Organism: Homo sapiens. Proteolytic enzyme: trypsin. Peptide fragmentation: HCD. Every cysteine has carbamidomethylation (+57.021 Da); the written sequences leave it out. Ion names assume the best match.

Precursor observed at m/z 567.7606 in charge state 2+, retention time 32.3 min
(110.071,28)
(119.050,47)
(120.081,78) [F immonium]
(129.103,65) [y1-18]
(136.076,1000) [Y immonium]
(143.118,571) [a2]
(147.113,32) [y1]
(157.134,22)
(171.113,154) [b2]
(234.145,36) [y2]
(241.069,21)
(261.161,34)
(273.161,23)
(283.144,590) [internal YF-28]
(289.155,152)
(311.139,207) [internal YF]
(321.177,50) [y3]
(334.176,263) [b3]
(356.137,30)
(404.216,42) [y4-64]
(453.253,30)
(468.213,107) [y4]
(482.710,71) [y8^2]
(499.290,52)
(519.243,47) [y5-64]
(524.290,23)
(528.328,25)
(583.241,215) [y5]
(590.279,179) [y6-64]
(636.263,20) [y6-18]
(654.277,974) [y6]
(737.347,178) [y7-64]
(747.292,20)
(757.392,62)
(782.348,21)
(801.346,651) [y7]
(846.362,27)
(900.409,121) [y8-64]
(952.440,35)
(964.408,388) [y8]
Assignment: GIYFADM[+15.9949]SSK, 99%
Modified residues: oxidation on M7
Explained intensity: 90%
Organism: Homo sapiens
Residues the ladder does not order: G1-I2